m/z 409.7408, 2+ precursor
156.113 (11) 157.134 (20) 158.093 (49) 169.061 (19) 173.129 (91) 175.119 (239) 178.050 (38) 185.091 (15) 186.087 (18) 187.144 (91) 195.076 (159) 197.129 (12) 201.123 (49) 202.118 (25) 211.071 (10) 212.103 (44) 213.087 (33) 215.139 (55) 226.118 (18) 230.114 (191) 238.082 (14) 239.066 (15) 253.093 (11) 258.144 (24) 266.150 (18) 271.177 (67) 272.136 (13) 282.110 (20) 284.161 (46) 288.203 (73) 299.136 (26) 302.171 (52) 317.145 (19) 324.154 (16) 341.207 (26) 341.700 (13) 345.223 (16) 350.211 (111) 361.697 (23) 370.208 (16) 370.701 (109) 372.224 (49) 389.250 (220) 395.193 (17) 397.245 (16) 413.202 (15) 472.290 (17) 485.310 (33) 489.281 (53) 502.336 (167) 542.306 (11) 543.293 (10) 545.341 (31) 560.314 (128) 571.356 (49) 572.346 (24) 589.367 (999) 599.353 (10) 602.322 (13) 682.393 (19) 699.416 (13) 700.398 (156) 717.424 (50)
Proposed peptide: TQSLTIR (confidence 0.65); or TQSITIR (confidence 0.30)
Neutral mass: 817.467 Da
Fragment assignments (best match): 175.12 = y1; 288.20 = y2; 389.25 = y3; 502.34 = y4; 589.37 = y5; 717.42 = y6; 230.11 = b2; 317.15 = b3; 158.09 = y1-NH3; 271.18 = y2-NH3; 372.22 = y3-NH3; 485.31 = y4-NH3; 571.36 = y5-H2O; 572.35 = y5-NH3; 699.42 = y6-H2O; 700.40 = y6-NH3; 350.21 = y6-H2O++; 212.10 = b2-H2O; 213.09 = b2-NH3; 299.14 = b3-H2O; 413.20 = b4-NH3; 202.12 = a2; 173.13 = int SL-CO; 187.14 = int LT-CO; 197.13 = int LT-H2O; 201.12 = int SL; 215.14 = int LT; 284.16 = int SLT-H2O; 302.17 = int SLT

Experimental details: Organisms in this study: Alteromonas macleodii and Ruegeria pomeroyi DSS-3. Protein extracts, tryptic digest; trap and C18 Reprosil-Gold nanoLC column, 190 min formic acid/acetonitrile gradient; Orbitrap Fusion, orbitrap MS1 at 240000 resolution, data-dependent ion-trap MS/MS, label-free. The digesting enzyme was trypsin. Instrument of acquisition: Orbitrap Fusion.